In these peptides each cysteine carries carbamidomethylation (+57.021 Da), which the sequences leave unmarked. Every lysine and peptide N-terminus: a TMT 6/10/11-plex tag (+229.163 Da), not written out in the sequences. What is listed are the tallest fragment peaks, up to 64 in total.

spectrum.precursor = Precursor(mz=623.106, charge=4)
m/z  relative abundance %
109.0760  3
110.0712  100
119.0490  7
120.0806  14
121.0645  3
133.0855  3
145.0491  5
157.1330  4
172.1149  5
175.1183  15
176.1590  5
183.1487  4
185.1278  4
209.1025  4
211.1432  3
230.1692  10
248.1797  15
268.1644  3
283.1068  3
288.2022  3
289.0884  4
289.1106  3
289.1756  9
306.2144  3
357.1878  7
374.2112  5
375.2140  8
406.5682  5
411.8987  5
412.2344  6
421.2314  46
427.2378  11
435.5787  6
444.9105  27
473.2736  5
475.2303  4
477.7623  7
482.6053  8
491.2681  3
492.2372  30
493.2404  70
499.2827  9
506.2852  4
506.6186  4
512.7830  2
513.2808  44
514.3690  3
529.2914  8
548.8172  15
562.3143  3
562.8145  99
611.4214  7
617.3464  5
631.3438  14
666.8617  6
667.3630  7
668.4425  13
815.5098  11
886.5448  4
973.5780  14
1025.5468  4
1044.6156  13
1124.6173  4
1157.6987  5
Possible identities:
1. RAPSPDTAVHALASAFGPLLLR (confidence 0.99)
Mods: only the fixed ones
Molecular formula: C110[13C]4H186N31[15N]O30
Theoretical neutral mass: 2488.4117 Da
Share of listed intensity explained: 67%
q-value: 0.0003
Protein match: Phosphatidylinositol 3-kinase regulatory subunit beta (Pik3r2, O08908)
Residues: 235-256
Protein's organism: Mus musculus
Neutral mass: 2488.395 Da
Order taken from the database: R1-D6
Annotated peaks: 175.12 y1; 288.20 y2; 514.37 y4; 611.42 y5; 306.21 y5²⁺; 668.44 y6; 815.51 y7; 886.54 y8; 973.58 y9; 1044.62 y10; 1157.70 y11; 427.24 b6²⁺; 477.76 b7²⁺; 1025.55 b8; 513.28 b8²⁺; 1124.62 b9; 562.81 b9²⁺; 631.34 b10²⁺; 421.23 b10³⁺; 666.86 b11²⁺; 444.91 b11³⁺; 482.61 b12³⁺; 506.29 b13³⁺; 157.13 AL-CO internal; 183.15 PL-CO internal; 185.13 AL internal; 209.10 HA internal; 211.14 PL internal; 268.16 GPL internal; 110.07 Imm-H; 120.08 Imm-F; 230.17 whole tag; 506.62 b13³⁺+i; 667.36 b11²⁺+i

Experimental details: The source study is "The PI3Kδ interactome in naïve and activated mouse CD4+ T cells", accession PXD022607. Origin (species): Mus musculus. Conditions of this sample: material: CD4+ T cell blasts; extract: streptavidin affinity purification; mixed: p110δ-AviTag vs control pull-down, unstimulated vs TCR-stimulated. Peptides were generated by digestion with trypsin. Peptides were fragmented with HCD and the spectra were recorded on Q Exactive Plus.